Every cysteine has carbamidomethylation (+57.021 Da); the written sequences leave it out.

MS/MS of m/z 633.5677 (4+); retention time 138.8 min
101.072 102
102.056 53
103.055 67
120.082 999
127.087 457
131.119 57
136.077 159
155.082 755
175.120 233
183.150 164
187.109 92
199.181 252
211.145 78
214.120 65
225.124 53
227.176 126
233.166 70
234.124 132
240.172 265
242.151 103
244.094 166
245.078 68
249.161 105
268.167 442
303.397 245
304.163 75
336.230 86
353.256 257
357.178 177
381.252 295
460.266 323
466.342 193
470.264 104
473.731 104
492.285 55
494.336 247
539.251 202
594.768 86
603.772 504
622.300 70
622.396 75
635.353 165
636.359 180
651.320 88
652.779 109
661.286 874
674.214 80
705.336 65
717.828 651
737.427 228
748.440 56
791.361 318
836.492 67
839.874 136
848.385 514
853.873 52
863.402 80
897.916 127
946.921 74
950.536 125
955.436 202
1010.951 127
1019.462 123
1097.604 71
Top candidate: GPILLQDVNFLDEMSHFDRER, 0.98
Modified residues: none | Precursor mass error: +5.6 ppm | Protein's organism: Drosophila melanogaster | Observed mass: 2530.242 Da | Order not fixed by the main ion series: G1-P2, S15-D18
Identified fragments:
175.120  y1+
304.163  y2+
460.266  y3+
473.731  y7++
539.251  y8++
603.772  y9++
661.286  y10++
717.828  y11++
791.361  y12++
848.385  y13++
897.916  y14++
955.436  y15++
1019.462  y16++
155.082  b2+
268.167  b3+
381.252  b4+
494.336  b5+
622.396  b6+
737.427  b7+
836.492  b8+
950.536  b9+
1097.604  b10+
705.336  y5-NH3+
594.768  y9-H2O++
652.779  y10-NH3++
839.874  y13-NH3++
946.921  y15-NH3++
1010.951  y16-NH3++
127.087  a2+
240.172  a3+
353.256  a4+
466.342  a5+
183.150  internal PI-CO
199.181  internal IL-CO
211.145  internal PI
214.120  internal VN
227.176  internal IL
242.151  internal LQ
244.094  internal QD
245.078  internal DE
357.178  internal LQD
470.264  internal LLQD
101.072  Imm-Q
102.056  Imm-E
120.082  Imm-F

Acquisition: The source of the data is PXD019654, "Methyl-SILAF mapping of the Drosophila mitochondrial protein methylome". Species: Drosophila melanogaster. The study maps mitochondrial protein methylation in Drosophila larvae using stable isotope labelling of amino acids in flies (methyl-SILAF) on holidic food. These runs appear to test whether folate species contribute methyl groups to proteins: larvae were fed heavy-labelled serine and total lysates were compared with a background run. Proteolytic enzyme: trypsin. Fragmentation: HCD.